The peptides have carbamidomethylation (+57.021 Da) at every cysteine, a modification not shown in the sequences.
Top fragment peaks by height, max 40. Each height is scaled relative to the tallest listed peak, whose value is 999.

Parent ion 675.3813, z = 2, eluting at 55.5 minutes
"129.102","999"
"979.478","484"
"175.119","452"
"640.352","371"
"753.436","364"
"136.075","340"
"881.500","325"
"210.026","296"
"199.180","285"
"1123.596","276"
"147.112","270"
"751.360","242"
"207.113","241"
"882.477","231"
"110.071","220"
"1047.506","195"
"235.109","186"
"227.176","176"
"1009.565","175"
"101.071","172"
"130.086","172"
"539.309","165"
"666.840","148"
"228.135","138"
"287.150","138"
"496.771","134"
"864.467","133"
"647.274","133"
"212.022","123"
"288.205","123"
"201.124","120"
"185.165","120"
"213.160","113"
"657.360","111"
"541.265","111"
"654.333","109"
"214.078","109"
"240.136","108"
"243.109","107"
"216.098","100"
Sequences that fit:
- ILNQQLTNHIR [0.90]
Mass error: -7.0 ppm
Matched intensity: 38%
Cleavages seen: 8 of 10
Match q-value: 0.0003
Protein: dynamin GTPase (DPMN_149681, A0A9D4J4X5)
Position in protein: 226-236
Precursor neutral mass: 1348.748 Da
Residues the ladder does not order: N8-H9
Fragment ions: y1 (175.119) | y2 (288.205) | y4 (539.309) | y5 (640.352) | y6 (753.436) | y7 (881.500) | y8 (1009.565) | y9 (1123.596) | b2 (227.176) | y7-NH3 (864.467) | y8-NH3^2 (496.771) | a2 (199.180) | Imm-Q (101.071) | Imm-H (110.071)

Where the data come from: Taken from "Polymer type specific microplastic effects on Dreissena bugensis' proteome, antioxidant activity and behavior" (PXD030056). Organism: Dreissena rostriformis bugensis. Experimental condition: material: digestive gland. The protein sample was treated with trypsin for digestion. The instrument used was Q Exactive HF-X.